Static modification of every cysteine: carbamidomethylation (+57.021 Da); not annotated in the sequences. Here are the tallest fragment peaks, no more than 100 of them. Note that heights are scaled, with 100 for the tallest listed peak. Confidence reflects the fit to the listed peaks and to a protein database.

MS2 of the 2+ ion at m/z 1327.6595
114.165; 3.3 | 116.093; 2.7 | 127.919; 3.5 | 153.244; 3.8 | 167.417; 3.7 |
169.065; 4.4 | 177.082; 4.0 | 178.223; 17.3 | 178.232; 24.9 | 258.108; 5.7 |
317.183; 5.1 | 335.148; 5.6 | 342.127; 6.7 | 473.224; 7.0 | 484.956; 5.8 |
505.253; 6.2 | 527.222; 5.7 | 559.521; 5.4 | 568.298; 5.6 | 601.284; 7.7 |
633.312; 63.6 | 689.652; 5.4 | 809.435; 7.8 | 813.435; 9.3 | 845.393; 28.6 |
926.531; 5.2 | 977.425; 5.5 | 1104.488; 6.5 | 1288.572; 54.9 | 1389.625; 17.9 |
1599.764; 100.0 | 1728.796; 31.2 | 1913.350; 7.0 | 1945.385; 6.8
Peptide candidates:
#1 LLQETELVEPLTPSGAMPN[Deamidated]QAQMR (prob. 85%)
#2 LLQETELVEPLTPSGAMPNQ[Deamidated]AQMR (prob. 5%)
Calculated monoisotopic mass: 2653.3091 Da; Precursor error: -1.8 ppm; Matched intensity: 69%; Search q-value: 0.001; Taxon: Homo sapiens; Observed mass: 2653.304 Da; Order not fixed by the main ion series: L1-V8, P10-L11, P13-S14, G15-M17, P18-N19, A21-R24
Fragment assignments (first sequence): 1599.764 y15, 633.312 y5, 1288.572 y12, 1728.796 y16, 845.393 y7, 1389.625 y13, 809.435 b7-H2O, 473.224 int(ETEL), 1104.488 y10, 505.253 y4, 258.108 int(QE), 568.298 b5-NH3

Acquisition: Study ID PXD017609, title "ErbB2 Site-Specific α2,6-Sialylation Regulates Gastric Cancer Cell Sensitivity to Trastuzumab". The material is from Homo sapiens. Sample conditions: material: ErbB2 immunoprecipitate, gel band. Protease for the digest: trypsin. Which instrument and fragmentation? Orbitrap Fusion and HCD.